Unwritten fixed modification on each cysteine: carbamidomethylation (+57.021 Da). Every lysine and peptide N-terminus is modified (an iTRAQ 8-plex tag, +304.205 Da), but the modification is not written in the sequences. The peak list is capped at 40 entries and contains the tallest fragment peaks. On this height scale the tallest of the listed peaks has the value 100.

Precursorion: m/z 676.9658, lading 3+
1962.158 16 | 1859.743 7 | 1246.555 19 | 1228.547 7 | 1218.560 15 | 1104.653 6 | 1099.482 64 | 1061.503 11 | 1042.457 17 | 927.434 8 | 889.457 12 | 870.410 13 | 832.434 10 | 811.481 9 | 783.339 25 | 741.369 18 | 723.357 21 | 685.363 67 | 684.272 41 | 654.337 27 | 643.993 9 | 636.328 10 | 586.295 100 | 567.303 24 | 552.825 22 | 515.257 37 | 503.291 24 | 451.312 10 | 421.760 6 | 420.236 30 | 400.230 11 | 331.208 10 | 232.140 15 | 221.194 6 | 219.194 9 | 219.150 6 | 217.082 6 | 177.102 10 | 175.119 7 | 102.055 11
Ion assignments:
* 102.06 = imm(E)
* 175.12 = y1
* 217.08 = int SE
* 232.14 = y2
* 331.21 = y3
* 400.23 = y4-H3PO4
* 420.24 = b1
* 515.26 = y5-H3PO4
* 567.30 = b2
* 586.30 = y6-H3PO4
* 636.33 = b3-H2O
* 654.34 = b3
* 684.27 = y6
* 685.36 = y7-H3PO4
* 723.36 = b4-H2O
* 741.37 = b4
* 783.34 = y7
* 832.43 = y8-H3PO4
* 870.41 = b5
* 889.46 = y9-H3PO4
* 927.43 = b6
* 1042.46 = b7
* 1061.50 = y11-H3PO4
* 1099.48 = b8
* 1218.56 = a9
* 1228.55 = b9-H2O
* 1246.56 = b9
Assignment: DFSSEGDGFVADS[Phospho]VGR - 99%
PTMs: phosphorylation on S13 | Formula: C76[13C]7H126N22[15N]O34P | Calculated mass: 2027.8780 Da | Mass error: -1.2 ppm | Share of listed intensity explained: 82% | Bonds covered: 13 of 15 | Neutral mass: 2027.876 Da

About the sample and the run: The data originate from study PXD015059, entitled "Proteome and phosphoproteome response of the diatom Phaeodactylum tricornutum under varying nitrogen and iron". Origin (species): Phaeodactylum tricornutum. Experimental condition: material: cells; fraction: fraction 2. Spectra were acquired on LTQ Orbitrap Velos.